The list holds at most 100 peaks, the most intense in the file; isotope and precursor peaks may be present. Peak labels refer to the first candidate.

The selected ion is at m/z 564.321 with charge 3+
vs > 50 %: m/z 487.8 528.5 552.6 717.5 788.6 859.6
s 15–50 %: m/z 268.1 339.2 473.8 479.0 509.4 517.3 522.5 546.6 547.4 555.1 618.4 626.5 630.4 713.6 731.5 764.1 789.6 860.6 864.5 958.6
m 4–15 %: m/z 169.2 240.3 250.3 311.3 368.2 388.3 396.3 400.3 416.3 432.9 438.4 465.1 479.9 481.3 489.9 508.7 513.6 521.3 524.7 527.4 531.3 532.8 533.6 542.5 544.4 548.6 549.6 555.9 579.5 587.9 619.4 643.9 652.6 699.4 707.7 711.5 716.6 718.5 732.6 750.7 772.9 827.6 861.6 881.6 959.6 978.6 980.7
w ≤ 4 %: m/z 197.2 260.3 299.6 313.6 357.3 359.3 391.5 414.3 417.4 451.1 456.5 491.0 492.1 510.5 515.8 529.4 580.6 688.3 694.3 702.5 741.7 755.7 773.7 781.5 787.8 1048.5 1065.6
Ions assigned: y2 260.3 | b3-H2O 339.2 | y3 388.3 | b8 2+ 414.3 | y7 2+ 432.9 | b9-H2O 2+ 479.0 | b9 2+ 487.8 | y8 2+ 489.9 | b5-H2O 509.4 | b5-H2O isotope 510.5 | y4 517.3 | b10-H2O 2+ 522.5 | b5 527.4 | b10 2+ 531.3 | y9 2+ 533.6 | b11 2+ 587.9 | b6 626.5 | y5 630.4 | b12 2+ 652.6 | y13 2+ 711.5 | b7 713.6 | b13 2+ 716.6 | y6 717.5 | y6 isotope 718.5 | b14-H2O 2+ 764.1 | b14 2+ 772.9 | b8 827.6 | y7 864.5 | y8 978.6 | y9 1065.6
ID: IRSIGVSNFSLEQLK
Probability correct: 99%
Alternatives: none
Modified residues: none
Elemental formula: C75H127N21O23
Cleavages seen: 11 of 14
Protein match: Aldo-keto reductase IolS (iolS, P46336)
Protein's organism: Bacillus subtilis

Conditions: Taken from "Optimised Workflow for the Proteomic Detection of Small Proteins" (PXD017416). The material is from Bacillus subtilis subsp. subtilis str. 168. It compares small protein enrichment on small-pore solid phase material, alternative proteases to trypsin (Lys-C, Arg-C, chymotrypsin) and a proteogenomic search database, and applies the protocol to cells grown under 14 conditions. Conditions of this sample: strain: 168 trp+; material: cells; extract: Lys-C digest; method: LTQ Orbitrap Elite, CID. Digestion: trypsin. The peptide ions were fragmented by CID. Expect fragment mass errors of up to 0.5 m/z.